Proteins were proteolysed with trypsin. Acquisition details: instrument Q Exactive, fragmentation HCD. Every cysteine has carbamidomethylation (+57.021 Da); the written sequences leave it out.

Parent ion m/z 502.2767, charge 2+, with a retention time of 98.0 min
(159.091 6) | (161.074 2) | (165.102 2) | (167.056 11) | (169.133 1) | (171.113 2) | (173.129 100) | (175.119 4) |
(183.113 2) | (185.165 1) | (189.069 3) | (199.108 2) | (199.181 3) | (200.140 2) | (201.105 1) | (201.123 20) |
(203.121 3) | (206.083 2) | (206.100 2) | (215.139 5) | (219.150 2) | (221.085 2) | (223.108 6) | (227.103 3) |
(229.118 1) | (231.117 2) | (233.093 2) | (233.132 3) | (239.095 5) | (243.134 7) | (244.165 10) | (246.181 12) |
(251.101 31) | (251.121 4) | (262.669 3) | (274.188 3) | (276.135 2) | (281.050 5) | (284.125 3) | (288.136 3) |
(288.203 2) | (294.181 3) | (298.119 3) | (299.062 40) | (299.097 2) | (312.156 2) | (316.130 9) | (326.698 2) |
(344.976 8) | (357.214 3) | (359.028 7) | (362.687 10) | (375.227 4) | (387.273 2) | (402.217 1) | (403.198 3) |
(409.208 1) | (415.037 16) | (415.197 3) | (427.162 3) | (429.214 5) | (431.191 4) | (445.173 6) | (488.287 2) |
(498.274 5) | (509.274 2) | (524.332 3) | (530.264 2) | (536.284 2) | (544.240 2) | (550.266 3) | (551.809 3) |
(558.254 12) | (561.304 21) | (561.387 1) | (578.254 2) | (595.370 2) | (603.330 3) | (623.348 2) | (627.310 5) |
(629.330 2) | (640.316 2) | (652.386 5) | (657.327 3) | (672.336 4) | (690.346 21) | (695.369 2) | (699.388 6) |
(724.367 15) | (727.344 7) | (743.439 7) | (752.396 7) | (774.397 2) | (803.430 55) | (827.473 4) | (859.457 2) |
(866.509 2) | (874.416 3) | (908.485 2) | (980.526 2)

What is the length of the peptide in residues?
Its length is 8 residues.

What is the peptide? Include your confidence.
{"SIIEWEVK": 0.99}

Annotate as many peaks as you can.
159.091 is imm. W; 173.129 is a2+; 183.113 is b2-H2O+; 201.123 is b2+; 246.181 is y2+; 357.214 is y3-H2O+; 375.227 is y3+; 402.217 is y6++; 415.197 is int(WEV); 427.162 is int(EWE-H2O); 429.214 is int(IEW); 445.173 is int(EWE); 544.240 is int(EWEV); 558.254 is int(IEWE); 561.304 is y4+; 629.330 is b5+; 672.336 is y5-H2O+; 690.346 is y5+; 803.430 is y6+

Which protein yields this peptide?
Glutamate synthase small subunit gltD (gltD, O67845), residues 204 to 211.

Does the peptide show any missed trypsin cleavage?
No, none.

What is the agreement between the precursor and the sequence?
Calculation gives m/z 502.2766, hence an error of +0.2 ppm.